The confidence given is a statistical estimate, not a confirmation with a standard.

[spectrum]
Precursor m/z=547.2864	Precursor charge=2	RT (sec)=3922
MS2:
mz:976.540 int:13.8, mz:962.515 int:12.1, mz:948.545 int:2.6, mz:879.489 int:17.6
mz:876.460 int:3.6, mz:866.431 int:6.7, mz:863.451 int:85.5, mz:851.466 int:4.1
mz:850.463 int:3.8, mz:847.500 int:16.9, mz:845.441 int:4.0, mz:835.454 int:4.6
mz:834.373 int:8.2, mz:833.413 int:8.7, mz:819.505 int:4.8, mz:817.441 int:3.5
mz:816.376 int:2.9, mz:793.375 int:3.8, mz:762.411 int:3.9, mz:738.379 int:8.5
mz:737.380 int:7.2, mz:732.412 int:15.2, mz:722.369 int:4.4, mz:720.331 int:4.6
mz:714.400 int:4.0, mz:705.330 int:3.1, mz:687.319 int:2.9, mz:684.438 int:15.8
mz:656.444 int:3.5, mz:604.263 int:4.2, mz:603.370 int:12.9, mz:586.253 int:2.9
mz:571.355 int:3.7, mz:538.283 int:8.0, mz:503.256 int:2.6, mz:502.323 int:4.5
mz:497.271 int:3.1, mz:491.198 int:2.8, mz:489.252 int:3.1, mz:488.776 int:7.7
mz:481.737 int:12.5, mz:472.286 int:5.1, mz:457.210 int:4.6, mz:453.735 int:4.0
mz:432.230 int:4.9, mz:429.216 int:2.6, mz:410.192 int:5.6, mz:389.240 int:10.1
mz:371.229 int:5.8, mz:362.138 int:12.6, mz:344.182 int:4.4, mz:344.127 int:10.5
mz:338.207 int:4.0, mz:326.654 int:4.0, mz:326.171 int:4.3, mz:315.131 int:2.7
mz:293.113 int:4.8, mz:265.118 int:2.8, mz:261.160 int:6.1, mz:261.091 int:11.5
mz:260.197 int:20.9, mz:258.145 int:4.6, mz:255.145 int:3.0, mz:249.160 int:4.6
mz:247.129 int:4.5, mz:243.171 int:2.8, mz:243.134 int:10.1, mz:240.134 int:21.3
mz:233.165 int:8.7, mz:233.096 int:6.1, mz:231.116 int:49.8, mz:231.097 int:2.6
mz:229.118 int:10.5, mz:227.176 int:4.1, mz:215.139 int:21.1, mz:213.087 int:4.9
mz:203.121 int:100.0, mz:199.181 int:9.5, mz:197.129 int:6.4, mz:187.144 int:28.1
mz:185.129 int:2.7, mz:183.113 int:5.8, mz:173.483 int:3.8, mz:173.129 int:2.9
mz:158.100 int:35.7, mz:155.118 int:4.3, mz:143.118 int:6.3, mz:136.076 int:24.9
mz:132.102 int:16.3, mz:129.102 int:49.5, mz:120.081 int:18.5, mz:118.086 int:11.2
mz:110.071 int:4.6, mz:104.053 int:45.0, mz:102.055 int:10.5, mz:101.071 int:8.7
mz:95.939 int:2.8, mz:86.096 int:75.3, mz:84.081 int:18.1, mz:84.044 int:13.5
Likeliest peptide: MVMETIEKI
ID confidence: confident, 99%
Precursor mass error: +2.1 ppm
Bonds covered: 8 of 8
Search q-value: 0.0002
Protein match: Splicing factor 3B subunit 1 (SF3B1, O75533)
Location: 867-875
Species: Homo sapiens
Residues whose order the peaks leave open: none
Fragment annotation:
84.044  E-H2O immonium
84.081  K-NH3 immonium
86.096  L/I immonium
102.055  E immonium
104.053  M immonium
132.102  y(1)
203.121  a(2)
213.087  int(ET-H2O)
231.097  int(ET)
231.116  b(2)
233.096  int(ME-CO)
240.134  int(EK-H2O)
243.134  int(IE)
243.171  y(2)-NH3
258.145  int(EK)
260.197  y(2)
261.091  int(ME)
326.171  int(ETI-H2O)
344.127  int(MET-H2O)
344.182  int(ETI)
362.138  int(MET)
371.229  y(3)-H2O
389.240  y(3)
432.230  y(7)(2+)
481.737  b(8)(2+)
491.198  b(4)
502.323  y(4)
538.283  p-H2O(2+)
603.370  y(5)
687.319  b(6)-H2O
705.330  b(6)
714.400  y(6)-H2O
732.412  y(6)
834.373  b(7)
845.441  y(7)-H2O
863.451  y(7)
962.515  y(8)
Apparently also in the isolation window: TITRVLYEV, 2+, precursor 547.32. Ions: y(1) 118.086, b(2) 215.139, y(2) 247.129, y(3) 410.192, b(4) 472.286, b(5) 571.355, b(6) 684.438, b(7) 847.500, y(7) 879.489, b(8) 976.540

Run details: The specimen is from Homo sapiens. Experimental condition: run type: fraction series; strain: SK-N-MC expressing HLA-A*02:01; material: cells; health: Ewing sarcoma; treatment: interferon gamma; dose: 100 IU/mL; time: 24 h; extract: HLA class I peptides (bb7.2 immunoprecipitation); fraction: 2. The analysis was done without digesting the sample with a protease. Fragment spectra were generated by HCD and measured on Orbitrap Fusion.